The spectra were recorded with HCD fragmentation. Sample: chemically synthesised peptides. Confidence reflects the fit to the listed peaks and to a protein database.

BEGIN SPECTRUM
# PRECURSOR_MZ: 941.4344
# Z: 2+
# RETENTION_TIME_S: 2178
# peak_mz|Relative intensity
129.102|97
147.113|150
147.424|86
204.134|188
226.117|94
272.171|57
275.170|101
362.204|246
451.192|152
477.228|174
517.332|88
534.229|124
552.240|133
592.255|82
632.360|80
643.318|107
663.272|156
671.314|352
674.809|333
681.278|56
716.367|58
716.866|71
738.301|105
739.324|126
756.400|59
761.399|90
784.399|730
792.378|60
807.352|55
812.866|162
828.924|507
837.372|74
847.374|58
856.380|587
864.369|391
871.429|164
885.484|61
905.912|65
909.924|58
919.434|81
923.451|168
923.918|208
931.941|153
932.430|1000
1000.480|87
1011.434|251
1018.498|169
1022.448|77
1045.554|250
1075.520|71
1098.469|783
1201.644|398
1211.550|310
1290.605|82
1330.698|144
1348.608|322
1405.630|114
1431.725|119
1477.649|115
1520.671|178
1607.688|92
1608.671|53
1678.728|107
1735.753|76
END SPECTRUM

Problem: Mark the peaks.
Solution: 932.430 prec-18(2+); 1098.469 y11; 784.399 b7; 856.380 y16(2+); 864.369 y9; 671.314 b6; 674.809 y13(2+); 1348.608 y13; 1211.550 y12; 1011.434 y10; 362.204 y4; 204.134 y2; 1520.671 b14; 477.228 y5; 1018.498 b9; 871.429 b8; 812.866 y15(2+); 147.113 y1; 739.324 y14(2+); 1477.649 y14; 1405.630 b13; 643.318 a6; 1678.728 b16; 275.170 y3; 129.102 y1-18; 1607.688 b15; 1000.480 b9-18; 1290.605 b12; 592.255 y6; 1735.753 b17; 1075.520 b10; 905.912 y17(2+); 756.400 a7; 847.374 y16-18(2+); 807.352 y8

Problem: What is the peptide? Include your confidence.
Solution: AVSFEHLSFGSQDDSAGK (very high)